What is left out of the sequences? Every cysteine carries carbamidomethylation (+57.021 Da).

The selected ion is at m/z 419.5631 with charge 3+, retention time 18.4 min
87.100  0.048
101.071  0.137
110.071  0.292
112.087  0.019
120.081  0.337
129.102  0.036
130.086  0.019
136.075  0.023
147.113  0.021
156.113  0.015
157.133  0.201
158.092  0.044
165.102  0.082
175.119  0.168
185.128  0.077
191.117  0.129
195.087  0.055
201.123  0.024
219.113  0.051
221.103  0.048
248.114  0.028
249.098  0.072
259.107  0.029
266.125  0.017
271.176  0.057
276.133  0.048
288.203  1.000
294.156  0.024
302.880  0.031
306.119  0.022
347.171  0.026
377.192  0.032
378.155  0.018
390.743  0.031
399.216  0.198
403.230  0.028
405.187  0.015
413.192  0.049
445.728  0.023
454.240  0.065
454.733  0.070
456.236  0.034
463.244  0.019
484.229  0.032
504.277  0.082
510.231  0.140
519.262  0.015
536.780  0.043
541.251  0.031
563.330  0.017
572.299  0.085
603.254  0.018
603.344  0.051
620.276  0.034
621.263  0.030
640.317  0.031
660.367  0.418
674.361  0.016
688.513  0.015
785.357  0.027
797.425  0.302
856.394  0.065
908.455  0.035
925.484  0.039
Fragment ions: y1 at 175.119, y2 at 288.203, y3 at 403.230, y4 at 504.277, y5 at 603.344, y6 at 660.367, y7 at 797.425, y7^2 at 399.216, y8 at 925.484, y8^2 at 463.244, y9^2 at 536.780, y10^2 at 572.299, b2 at 185.128, y1-17 at 158.092, y2-17 at 271.176, y8-17 at 908.455, y8-18^2 at 454.240, y8-17^2 at 454.733, a2 at 157.133, internal-AF-28 at 191.117, internal-HG at 195.087, internal-VT at 201.123, internal-AF at 219.113, internal-QH at 266.125, internal-FQ at 276.133, internal-HGV at 294.156, internal-AFQ at 347.171, internal-FQH at 413.192, internal-AFQH at 484.229, Imm-Q at 101.071, Imm-H at 110.071, Imm-R-17 at 112.087, Imm-F at 120.081
Match: IAFQHGVTDLR (almost certain)
Mods: none
Chemical formula: C56H89N17O16
Calculated monoisotopic mass: 1255.6673 Da
Precursor mass error: +0.1 ppm
Cleavages seen: 10 of 10
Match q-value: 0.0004

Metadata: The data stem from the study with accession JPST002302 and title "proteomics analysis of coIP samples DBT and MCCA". Organism(s): Mus musculus. Sample conditions: treatment: IgG control pull-down. Peptides were produced with trypsin as the protease. Spectra were acquired by HCD fragmentation; the instrument was Q Exactive.